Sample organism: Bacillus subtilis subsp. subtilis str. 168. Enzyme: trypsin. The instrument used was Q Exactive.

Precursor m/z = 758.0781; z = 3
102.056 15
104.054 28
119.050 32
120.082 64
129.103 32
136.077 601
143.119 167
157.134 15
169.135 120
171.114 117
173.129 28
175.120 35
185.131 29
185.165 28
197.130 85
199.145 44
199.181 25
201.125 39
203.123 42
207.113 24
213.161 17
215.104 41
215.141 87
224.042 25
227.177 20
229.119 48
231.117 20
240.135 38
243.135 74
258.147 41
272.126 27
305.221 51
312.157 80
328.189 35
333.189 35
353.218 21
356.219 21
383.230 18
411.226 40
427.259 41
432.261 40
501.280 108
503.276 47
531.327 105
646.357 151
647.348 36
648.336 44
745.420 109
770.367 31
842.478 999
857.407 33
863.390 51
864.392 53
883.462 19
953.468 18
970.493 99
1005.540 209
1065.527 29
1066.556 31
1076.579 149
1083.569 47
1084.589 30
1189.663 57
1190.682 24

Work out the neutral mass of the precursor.
M = (m/z − 1.00728) × 3 = 2271.212 Da.

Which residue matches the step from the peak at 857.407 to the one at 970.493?
The gap comes to 113.086. The residue that fits is leucine or isoleucine (L/I), residue mass 113.084.

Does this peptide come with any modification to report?
No modification to report.

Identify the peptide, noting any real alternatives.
{"AVSIENNELLIAYPVDVVTGR": "99%"}

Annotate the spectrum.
{"y1": 175.12, "y3": 333.19, "y4": 432.26, "y5": 531.33, "y6": 646.36, "y7": 745.42, "y8": 842.48, "y9": 1005.54, "y9++": 503.28, "y10": 1076.58, "y11": 1189.66, "b2": 171.11, "b3": 258.15, "b8": 857.41, "b9": 970.49, "b10": 1083.57, "b3-H2O": 240.14, "b4-H2O": 353.22, "b9-NH3": 953.47, "b10-NH3": 1066.56, "a2": 143.12, "int. IA-CO": 157.13, "int. PV-CO": 169.14, "int. SI-CO": 173.13, "int. IA": 185.13, "int. PV": 197.13, "int. VV": 199.15, "int. LL-CO": 199.18, "int. SI": 201.13, "int. VD": 215.10, "int. IE-CO": 215.14, "int. LL": 227.18, "int. IE": 243.14, "int. PVD": 312.16, "int. ELL": 356.22, "int. PVDV": 411.23, "imm. E": 102.06, "imm. Y": 136.08}